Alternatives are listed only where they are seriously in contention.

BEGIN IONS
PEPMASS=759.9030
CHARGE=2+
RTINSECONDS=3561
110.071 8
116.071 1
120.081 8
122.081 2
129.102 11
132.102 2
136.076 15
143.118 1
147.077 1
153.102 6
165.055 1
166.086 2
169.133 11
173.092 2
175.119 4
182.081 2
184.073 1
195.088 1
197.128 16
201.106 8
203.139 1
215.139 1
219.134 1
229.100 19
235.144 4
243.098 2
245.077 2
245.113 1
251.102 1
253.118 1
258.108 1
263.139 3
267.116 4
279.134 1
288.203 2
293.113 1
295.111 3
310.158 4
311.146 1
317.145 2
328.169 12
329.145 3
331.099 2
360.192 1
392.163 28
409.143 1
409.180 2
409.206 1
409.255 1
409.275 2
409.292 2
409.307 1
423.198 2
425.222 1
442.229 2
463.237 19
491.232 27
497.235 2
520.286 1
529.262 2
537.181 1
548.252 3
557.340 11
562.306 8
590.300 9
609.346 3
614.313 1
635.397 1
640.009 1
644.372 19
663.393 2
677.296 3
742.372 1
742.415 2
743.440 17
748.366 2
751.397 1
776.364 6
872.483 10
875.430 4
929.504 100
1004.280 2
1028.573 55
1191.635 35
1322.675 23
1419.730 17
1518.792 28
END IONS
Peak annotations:
mz,ion
175.12,y1
288.20,y2
557.34,y5
644.37,y6
743.44,y7
872.48,y8
929.50,y9
1028.57,y10
1191.64,y11
1322.68,y12
1419.73,y13
197.13,b2
328.17,b3
491.23,b4
590.30,b5
776.36,b7
875.43,b8
310.16,b3-H2O
169.13,a2
463.24,a4
562.31,a5
748.37,a7
1518.79,precursor
173.09,internal TA
201.11,internal PM-CO
229.10,internal PM
235.14,internal YV-CO
263.14,internal YV
267.12,internal MY-CO
295.11,internal MY
392.16,internal PMY
548.25,internal PMYVG
677.30,internal PMYVGE
136.08,imm Y
Top candidate: VPMYVGEVSPTALR
Reliability: 99%
PTMs: none
Molecular formula: C68H111N17O20S
Theoretical neutral mass: 1517.7912 Da
Precursor mass error: +0.2 ppm
Intensity explained: 83%
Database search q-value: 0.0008
From protein: Solute carrier family 2, facilitated glucose transporter member 1 (SLC2A1, P11166)
Position in protein: 140-153
Residues whose order the peaks leave open: P10-A12

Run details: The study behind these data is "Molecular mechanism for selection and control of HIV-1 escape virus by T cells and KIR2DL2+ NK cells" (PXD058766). Species in the dataset: Homo sapiens and Human immunodeficiency virus 1. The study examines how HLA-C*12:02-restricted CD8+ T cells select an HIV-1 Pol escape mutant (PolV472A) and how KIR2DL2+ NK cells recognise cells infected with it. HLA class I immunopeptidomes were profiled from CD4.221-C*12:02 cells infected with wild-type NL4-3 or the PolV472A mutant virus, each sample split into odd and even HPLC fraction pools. The sample: strain: CD4.221-C*12:02; material: B lymphoblastoid cells; treatment: HIV-1 NL4-3 PolV472A infection; genotype: virus Pol V472A mutant; time: 3 days post infection; extract: HLA class I peptides (W6/32 immunoprecipitation); fraction: odd fraction pool. Sample preparation did not include digestion with a protease. Note that the instrument was Q Exactive HF.